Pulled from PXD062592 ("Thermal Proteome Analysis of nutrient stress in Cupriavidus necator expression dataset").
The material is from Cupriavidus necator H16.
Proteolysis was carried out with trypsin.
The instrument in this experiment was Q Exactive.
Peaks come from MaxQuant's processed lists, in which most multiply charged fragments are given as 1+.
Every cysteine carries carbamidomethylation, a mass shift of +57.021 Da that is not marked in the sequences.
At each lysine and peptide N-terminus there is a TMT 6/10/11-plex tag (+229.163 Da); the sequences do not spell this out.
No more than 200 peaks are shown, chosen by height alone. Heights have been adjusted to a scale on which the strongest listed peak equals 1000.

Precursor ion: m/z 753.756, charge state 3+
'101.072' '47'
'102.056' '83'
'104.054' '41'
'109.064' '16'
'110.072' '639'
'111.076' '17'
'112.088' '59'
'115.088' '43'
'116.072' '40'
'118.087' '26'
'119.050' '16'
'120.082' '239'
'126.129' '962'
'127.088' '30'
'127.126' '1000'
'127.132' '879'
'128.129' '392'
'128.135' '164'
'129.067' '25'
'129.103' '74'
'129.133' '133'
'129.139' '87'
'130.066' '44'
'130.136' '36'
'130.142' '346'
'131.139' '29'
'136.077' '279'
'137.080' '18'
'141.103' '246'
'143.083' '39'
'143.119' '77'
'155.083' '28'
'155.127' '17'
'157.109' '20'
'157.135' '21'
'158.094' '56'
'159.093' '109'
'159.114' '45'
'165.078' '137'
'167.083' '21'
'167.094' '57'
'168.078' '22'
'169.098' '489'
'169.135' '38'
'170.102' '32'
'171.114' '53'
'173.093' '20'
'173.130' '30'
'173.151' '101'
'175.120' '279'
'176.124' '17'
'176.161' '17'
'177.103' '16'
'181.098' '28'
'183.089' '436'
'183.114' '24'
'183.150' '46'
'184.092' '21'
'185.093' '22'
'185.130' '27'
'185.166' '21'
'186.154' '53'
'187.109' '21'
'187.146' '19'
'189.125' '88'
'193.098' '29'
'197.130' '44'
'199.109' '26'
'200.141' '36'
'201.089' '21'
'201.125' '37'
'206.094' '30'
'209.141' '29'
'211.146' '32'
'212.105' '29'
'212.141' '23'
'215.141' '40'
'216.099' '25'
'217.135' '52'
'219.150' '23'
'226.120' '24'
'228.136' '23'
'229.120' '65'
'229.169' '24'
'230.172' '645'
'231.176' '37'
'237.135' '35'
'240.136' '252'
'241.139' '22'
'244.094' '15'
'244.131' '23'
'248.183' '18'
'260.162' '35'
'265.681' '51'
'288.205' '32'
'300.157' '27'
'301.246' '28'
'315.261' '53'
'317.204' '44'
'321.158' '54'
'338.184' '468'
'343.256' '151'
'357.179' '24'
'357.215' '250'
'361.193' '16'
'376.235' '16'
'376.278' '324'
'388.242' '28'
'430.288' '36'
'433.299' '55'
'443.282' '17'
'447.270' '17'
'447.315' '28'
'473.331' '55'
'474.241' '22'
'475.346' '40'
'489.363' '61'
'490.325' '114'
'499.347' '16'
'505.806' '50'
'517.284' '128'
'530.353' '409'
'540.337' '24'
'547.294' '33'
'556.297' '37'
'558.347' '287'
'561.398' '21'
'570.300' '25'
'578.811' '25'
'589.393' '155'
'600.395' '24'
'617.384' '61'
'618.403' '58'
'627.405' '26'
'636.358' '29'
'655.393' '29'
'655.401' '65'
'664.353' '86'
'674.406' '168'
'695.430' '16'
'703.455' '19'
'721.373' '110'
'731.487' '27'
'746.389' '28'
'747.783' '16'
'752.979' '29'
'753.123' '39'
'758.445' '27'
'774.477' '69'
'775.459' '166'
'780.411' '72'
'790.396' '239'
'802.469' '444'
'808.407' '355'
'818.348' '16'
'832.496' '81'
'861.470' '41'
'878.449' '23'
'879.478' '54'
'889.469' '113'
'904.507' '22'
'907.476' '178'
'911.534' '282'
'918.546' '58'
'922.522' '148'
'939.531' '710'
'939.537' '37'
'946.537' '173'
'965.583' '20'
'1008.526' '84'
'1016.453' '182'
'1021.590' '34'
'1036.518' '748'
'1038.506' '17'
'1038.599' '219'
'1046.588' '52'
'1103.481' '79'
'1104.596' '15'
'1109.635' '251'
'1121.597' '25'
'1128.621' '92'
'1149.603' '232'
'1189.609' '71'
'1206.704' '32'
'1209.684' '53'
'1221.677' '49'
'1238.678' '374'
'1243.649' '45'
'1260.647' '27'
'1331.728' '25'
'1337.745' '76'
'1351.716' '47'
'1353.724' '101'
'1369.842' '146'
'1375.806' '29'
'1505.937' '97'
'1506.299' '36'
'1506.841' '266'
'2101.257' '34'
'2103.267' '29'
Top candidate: LSQPFHVAEVFTGSPGK
Confidence in the match: 0.99
Modified residues: only the fixed ones | Intensity explained: 49% | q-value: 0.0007 | Protein match: ATP synthase subunit beta (atpD, Q0K5M7) | Position in protein: 407-423 | Protein's organism: Cupriavidus necator | Order not fixed by the main ion series: none
Peak identities:
- 127.13: reporter
- 126.13: reporter
- 127.13: reporter
- 939.53: b6
- 230.17: cleaved tag
- 110.07: immonium H
- 802.47: b5
- 530.35: y3
- 128.13: reporter
- 1238.68: b9
- 130.14: reporter
- 376.28: y1
- 558.35: b3
- 911.53: a6
- 1109.64: b8
- 120.08: immonium F
- 1038.60: b7
- 674.41: y5
- 775.46: y6
- 128.14: reporter
- 343.26: b1
- 922.52: y7
- 129.13: reporter
- 129.14: reporter
- 102.06: immonium E
- 1337.75: b10
- 774.48: a5
- 655.40: b4
- 617.38: y4
- 433.30: y2
- 315.26: a1
- 265.68: y3^2
- 1221.68: y10
- 101.07: immonium Q
- 231.18: cleaved tag 13C
- 430.29: b2
- 130.14: reporter
- 1021.59: y8
- 131.14: reporter
- 300.16: internal VAE
- 627.41: a4
- 540.34: b3-H2O
- 904.51: y7-H2O
- 111.08: immonium H 13C